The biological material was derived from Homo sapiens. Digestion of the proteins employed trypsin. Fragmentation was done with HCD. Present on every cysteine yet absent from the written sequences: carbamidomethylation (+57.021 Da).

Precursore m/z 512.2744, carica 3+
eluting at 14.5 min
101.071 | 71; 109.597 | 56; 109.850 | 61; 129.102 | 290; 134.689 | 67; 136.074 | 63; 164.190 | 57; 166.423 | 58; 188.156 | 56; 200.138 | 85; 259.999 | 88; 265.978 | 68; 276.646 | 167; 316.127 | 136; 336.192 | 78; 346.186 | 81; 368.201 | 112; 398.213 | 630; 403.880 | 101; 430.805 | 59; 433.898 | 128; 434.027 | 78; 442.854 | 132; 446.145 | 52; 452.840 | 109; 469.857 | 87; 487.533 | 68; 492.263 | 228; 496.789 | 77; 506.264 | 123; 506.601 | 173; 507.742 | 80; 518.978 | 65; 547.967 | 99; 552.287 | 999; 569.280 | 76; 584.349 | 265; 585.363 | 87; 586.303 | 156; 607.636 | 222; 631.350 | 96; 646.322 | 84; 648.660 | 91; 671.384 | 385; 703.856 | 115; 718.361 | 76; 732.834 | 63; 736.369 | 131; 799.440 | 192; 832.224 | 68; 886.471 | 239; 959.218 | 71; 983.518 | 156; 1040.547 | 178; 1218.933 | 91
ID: RSPGPGPSQSPRSPK
Match probability: 99%
Modified residues: none | Molecular formula: C64H107N23O21 | Monoisotopic mass: 1533.8012 Da | Intensity explained: 58% | Bonds covered: 8 of 14 | Measured neutral mass: 1533.801 Da | Residues whose order the peaks leave open: R1-G4, P11-S13, P14-K15
What each peak is:
b6: 552.287
b4: 398.213
y6: 671.384
y1-H2O: 129.102
y5: 584.349
y8: 886.471
y9(2+): 492.263
y7: 799.440
y10: 1040.547
prec-NH3(3+): 506.601
b6(2+): 276.646
y9: 983.518
b8: 736.369
prec-H2O(3+): 506.264
b13(2+): 646.322
y6(2+): 336.192
b8-H2O: 718.361
immonium Q: 101.071